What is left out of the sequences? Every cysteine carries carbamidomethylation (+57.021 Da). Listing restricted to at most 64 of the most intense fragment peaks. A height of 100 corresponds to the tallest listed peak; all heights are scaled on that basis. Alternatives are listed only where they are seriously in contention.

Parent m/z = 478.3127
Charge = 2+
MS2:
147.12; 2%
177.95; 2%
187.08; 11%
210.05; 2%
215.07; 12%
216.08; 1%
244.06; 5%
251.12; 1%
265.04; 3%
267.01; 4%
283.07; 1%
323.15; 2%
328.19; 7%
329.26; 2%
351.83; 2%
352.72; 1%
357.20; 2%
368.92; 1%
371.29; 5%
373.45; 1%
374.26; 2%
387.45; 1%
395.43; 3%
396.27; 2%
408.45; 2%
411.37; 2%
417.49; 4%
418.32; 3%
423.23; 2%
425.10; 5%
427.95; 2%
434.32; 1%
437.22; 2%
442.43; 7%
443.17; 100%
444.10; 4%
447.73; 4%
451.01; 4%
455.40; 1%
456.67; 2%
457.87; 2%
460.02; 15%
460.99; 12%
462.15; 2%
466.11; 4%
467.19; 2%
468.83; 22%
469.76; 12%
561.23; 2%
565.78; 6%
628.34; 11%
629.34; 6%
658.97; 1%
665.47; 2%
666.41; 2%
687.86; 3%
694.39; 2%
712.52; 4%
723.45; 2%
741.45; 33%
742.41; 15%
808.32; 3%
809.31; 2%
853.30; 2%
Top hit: TLIGTLIPK
Reliability: 0.99
Other possibilities: -
Mods: none; Monoisotopic mass: 954.6114 Da; Precursor mass error: -0.5 ppm; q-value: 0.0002; Protein: Fibrocystin-L (CHLRE_07g340450v5, A0A2K3DKH4); Position in protein: 1748-1756; Species: Chlamydomonas reinhardtii; Neutral mass: 954.611 Da
Ion assignments: 187.08 (a2+), 215.07 (b2+), 244.06 (y2+), 328.19 (b3+), 357.20 (y3+), 371.29 (y7++), 628.34 (y6+), 629.34 (y6+ isotope), 712.52 (b7+), 741.45 (y7+), 742.41 (y7+ isotope)

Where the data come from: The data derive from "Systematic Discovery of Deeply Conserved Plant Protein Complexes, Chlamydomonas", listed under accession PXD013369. The sample comes from Chlamydomonas reinhardtii. Experimental condition: run type: fraction series; strain: UTEX 2337 (cell wall-less); material: whole cells; extract: nuclear extract (CelLytic PN kit); method: size exclusion fractionation (BioSep-SEC-s4000), Orbitrap Fusion; fraction: 14. Proteolysis: trypsin. Expect fragment mass errors of up to 0.5 m/z.